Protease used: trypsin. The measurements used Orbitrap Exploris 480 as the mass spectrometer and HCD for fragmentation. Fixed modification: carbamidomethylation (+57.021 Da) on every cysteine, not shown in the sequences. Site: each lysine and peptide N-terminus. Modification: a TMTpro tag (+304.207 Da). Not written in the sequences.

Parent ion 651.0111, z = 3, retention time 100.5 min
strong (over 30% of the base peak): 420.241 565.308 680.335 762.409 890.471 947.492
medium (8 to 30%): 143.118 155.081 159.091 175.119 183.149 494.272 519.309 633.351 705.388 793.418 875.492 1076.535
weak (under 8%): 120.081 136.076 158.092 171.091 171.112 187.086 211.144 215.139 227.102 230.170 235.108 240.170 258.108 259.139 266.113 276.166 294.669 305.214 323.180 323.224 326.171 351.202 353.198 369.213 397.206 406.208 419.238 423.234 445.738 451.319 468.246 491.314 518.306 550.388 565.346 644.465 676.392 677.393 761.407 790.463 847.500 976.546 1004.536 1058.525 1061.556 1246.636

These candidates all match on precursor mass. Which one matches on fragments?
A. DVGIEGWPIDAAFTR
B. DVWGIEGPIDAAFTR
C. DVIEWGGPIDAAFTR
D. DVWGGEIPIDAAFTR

Option B.

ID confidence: high, 99%
Annotated peaks:
ion	m/z
y1	175.119
y2	276.166
y3	423.234
y4	494.272
y5	565.308
y6	680.335
y7	793.418
y8	890.471
y8²⁺	445.738
y9	947.492
y10	1076.535
y12	1246.636
b1	420.241
b2	519.309
b3	705.388
b4	762.409
b5	875.492
b6	1004.536
b7	1061.556
y1-NH3	158.092
y2-NH3	259.139
y3-NH3	406.208
y10-H2O	1058.525
a2	491.314
a3	677.393
a5	847.500
a6	976.546
internal-GI-CO	143.118
internal-GP	155.081
internal-GI	171.112
internal-PI-CO	183.149
internal-PI	211.144
internal-DAA	258.108
internal-PID	326.171
internal-IEGP	397.206
internal-PIDAA	468.246
imm. F	120.081
imm. W	159.091
cleaved tag	305.214